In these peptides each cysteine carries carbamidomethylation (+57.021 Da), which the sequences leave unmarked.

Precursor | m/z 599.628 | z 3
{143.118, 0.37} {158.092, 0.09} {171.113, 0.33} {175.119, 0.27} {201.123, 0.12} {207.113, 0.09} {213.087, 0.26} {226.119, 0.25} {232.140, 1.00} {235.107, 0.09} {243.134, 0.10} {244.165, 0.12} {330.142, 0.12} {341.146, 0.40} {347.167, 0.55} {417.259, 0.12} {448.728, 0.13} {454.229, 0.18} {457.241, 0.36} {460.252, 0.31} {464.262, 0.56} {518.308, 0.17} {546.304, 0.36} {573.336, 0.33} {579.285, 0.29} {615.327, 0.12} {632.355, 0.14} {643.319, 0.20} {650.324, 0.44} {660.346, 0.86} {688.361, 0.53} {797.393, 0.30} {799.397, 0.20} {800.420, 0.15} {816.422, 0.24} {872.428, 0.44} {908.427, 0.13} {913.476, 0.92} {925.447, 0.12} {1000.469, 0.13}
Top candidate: RFLENPDQFADAFAR
Reliability: almost certain, 99%
Also possible: -
Modifications: none; Elemental formula: C81H117N23O24; Backbone bonds with an ion: 9 of 14; Source protein: Catalase-peroxidase (katG, A0A175WC99); Location: 404-418; Taxon: Madurella mycetomatis; Observed mass: 1795.862 Da
Peak assignments:
{143.118, 0.37}[unknown] {158.092, 0.09}[y1-17] {171.113, 0.33}[unknown] {175.119, 0.27}[y1] {201.123, 0.12}[unknown] {207.113, 0.09}[unknown] {213.087, 0.26}[unknown] {226.119, 0.25}[unknown] {232.140, 1.00}[unknown] {235.107, 0.09}[unknown] {243.134, 0.10}[unknown] {244.165, 0.12}[unknown] {330.142, 0.12}[unknown] {341.146, 0.40}[internal ENP] {347.167, 0.55}[unknown] {417.259, 0.12}[b3] {448.728, 0.13}[unknown] {454.229, 0.18}[y8-18(2+)] {457.241, 0.36}[unknown] {460.252, 0.31}[unknown] {464.262, 0.56}[y4] {518.308, 0.17}[a4] {546.304, 0.36}[b4] {573.336, 0.33}[unknown] {579.285, 0.29}[y5] {615.327, 0.12}[unknown] {632.355, 0.14}[unknown] {643.319, 0.20}[b5-17] {650.324, 0.44}[y6] {660.346, 0.86}[b5] {688.361, 0.53}[unknown] {797.393, 0.30}[y7] {799.397, 0.20}[unknown] {800.420, 0.15}[unknown] {816.422, 0.24}[unknown] {872.428, 0.44}[b7] {908.427, 0.13}[y8-17] {913.476, 0.92}[unknown] {925.447, 0.12}[y8] {1000.469, 0.13}[b8]

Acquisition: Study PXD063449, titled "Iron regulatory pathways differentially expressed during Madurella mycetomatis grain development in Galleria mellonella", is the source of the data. Source organism: Madurella mycetomatis. Sample conditions: strain: MM55; material: mycelia; treatment: iron limitation; time: 7 days; medium: iron-deplete yeast nitrogen base with glucose and glutamine, pH 6.5; extract: SDS lysate, FASP tryptic digest. The digest was prepared with trypsin. Recorded with HCD fragmentation (instrument: Q Exactive).